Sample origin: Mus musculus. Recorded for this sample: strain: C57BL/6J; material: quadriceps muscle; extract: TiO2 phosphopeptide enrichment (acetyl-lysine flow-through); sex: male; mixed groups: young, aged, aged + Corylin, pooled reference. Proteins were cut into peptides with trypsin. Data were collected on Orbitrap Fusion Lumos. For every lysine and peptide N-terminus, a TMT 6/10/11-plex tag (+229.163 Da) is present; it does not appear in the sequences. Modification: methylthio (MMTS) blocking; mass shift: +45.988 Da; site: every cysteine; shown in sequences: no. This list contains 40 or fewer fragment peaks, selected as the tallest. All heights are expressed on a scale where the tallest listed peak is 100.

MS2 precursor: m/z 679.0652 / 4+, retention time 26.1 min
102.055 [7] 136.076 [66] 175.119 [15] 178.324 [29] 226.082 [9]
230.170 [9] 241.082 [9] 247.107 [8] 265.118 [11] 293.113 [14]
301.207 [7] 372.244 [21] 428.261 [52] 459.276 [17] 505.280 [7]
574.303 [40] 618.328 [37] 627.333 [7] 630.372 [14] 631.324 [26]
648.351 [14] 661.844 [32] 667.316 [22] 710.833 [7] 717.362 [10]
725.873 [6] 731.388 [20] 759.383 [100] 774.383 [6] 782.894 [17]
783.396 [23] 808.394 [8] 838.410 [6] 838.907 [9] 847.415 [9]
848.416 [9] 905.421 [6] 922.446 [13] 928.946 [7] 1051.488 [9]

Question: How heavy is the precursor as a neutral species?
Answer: It is 2712.232 Da, since (m/z − 1.00728) × 4 gives that value.

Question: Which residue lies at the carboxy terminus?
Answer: R, arginine.

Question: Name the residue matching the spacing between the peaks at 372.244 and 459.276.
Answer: The separation is 87.032, consistent with serine (S) at residue mass 87.032.

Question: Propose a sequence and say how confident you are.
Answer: AASDGQYENQSPEATSPRS[Phospho]PGVR (confidence 0.90) / AASDGQYENQSPEATS[Phospho]PRSPGVR (confidence 0.05)
The fragments leave the site open.

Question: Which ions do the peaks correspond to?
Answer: 102.06 = immonium E; 136.08 = immonium Y; 175.12 = y1; 230.17 = tag ion; 265.12 = YE-CO internal; 293.11 = YE internal; 301.21 = b1; 372.24 = b2; 428.26 = y4; 459.28 = b3; 505.28 = y10-H3PO4 2+; 574.30 = b4; 618.33 = y12-H3PO4 2+; 631.32 = b5; 661.84 = y13-H3PO4 2+; 667.32 = y12 2+; 710.83 = y13 2+; 725.87 = y14-H3PO4 2+; 731.39 = a6; 759.38 = b6; 782.89 = y15-H3PO4 2+; 783.40 = y15-H3PO4 2+ iso1; 847.42 = y16-H3PO4 2+; 848.42 = y7; 905.42 = b7-NH3; 922.45 = b7; 928.95 = y17-H3PO4 2+; 1051.49 = b8

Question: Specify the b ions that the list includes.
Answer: b1, b2, b3, b4, b5, b6, b7 and b8.

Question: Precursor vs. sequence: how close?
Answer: The theoretical m/z is 679.0659, which gives an error of -1.0 ppm.